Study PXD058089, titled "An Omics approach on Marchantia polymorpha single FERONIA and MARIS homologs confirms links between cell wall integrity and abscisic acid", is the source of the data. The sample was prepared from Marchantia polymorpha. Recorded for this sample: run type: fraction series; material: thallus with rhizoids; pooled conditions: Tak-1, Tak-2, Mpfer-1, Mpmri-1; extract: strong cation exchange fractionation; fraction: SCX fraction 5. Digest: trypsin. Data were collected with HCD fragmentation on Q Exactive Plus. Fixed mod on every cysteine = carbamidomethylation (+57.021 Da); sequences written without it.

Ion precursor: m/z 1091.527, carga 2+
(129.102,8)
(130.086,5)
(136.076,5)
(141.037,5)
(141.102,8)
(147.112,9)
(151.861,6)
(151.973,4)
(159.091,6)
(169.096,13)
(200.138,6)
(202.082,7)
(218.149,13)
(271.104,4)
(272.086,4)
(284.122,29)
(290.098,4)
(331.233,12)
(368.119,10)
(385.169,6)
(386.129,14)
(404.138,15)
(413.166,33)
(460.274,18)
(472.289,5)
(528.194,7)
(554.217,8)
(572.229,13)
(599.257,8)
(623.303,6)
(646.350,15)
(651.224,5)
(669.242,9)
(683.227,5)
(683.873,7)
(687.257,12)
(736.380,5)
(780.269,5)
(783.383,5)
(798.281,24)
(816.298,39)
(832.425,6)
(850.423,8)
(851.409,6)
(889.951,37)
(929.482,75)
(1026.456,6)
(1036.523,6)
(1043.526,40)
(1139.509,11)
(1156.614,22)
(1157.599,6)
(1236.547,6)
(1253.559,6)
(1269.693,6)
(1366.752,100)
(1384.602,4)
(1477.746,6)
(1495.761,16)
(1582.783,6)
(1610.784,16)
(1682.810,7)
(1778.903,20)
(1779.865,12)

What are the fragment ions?
129.10 = y(1)-H2O, 130.09 = y(1)-NH3, 141.10 = int PA-CO, 147.11 = y(1), 159.09 = immonium W, 169.10 = int PA, 200.14 = y(2)-H2O, 202.08 = b(3), 218.15 = y(2), 271.10 = b(4)-H2O, 272.09 = int SSD-H2O, 284.12 = int DPA, 290.10 = int SSD, 331.23 = y(3), 386.13 = b(5)-H2O, 404.14 = b(5), 413.17 = int PADE, 460.27 = y(4), 554.22 = b(7)-H2O, 572.23 = b(7), 599.26 = int PWWE, 623.30 = int PADEPL, 646.35 = y(5), 669.24 = b(8)-H2O, 683.87 = y(11)++, 687.26 = b(8), 783.38 = int PWWELA, 798.28 = b(9)-H2O, 816.30 = b(9), 832.43 = y(6), 889.95 = y(15)++, 929.48 = y(7), 1043.53 = y(8), 1139.51 = b(12), 1156.61 = y(9), 1236.55 = b(13)-NH3, 1253.56 = b(13), 1269.69 = y(10), 1366.75 = y(11), 1778.90 = y(15)

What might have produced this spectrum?
GGSSDPADEPLLNPWWELAK, 99%

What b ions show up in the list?
b3, b5, b7, b8, b9, b12 and b13.

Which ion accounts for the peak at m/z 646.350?
The peak at m/z 646.350 belongs to y(5), i.e. the last 5 residues (WELAK), charge 1+.